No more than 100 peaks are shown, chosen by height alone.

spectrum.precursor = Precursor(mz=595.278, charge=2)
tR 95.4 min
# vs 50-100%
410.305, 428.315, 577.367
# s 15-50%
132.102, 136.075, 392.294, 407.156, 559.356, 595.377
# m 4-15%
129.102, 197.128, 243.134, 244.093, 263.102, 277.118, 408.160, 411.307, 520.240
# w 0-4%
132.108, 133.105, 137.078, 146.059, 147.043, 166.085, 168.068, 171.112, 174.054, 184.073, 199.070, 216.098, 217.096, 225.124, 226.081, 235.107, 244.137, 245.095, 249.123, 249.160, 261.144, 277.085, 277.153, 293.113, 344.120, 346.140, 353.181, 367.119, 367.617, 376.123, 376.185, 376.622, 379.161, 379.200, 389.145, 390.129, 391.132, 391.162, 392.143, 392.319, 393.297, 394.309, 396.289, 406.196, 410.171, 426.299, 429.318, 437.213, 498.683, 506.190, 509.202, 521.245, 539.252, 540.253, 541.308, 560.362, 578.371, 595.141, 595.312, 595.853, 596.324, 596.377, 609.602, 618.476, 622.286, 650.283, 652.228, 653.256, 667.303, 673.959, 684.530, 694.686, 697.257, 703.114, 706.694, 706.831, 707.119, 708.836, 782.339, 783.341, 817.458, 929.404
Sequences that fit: {"NEYIFDFEL": 0.90}
PTMs: none
Theoretical neutral mass: 1188.5339 Da
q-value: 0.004
Neutral mass: 1188.541 Da
Residues the ladder does not order: N1-E2
Labelled peaks: y1 (132.102), y1+i (133.105), Imm-Y (136.075), Imm-Y+i (137.078), a2 (216.098), b2-H2O (226.081), y2-H2O (243.134), b2 (244.093), y2-H2O+i (244.137), b2+i (245.095), y2 (261.144), internal IFD (376.185), a3 (379.161), b3-H2O (389.145), b3-NH3 (390.129), b3-NH3+i (391.132), internal DFE (392.143), internal EYI (406.196), b3 (407.156), b3+i (408.160), internal FDF (410.171), b4 (520.240), b4+i (521.245), internal YIFD (539.252), internal YIFD+i (540.253), b5-NH3 (650.283), b5 (667.303), b6 (782.339), b6+i (783.341), b7 (929.404)

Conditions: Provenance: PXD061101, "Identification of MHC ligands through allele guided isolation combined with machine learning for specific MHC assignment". Taxonomy: Homo sapiens. The study tests how the acetonitrile concentration used to elute MHC class I ligands from C18 cartridges changes which ligands are recovered, including modified peptides and allele-specific ligands. Immunoprecipitated MHC eluates from one cell line lysate were split and eluted with 5%, 20%, 35%, 50% acetonitrile or a sequential mix. The data also support a new MHC class I ligand prediction algorithm. W6/32 immunoprecipitation of MHC class I from CHAPS lysates, TFA elution, split onto C18 Sep-Pak with 5/20/35/50% ACN or sequential elution, C18 desalting; nanoLC (EASY-nLC 1200, C18-AQ, 44 min) on Orbitrap Exploris 480 / Q Exactive, DDA. Protease digestion: not performed. These are HCD spectra.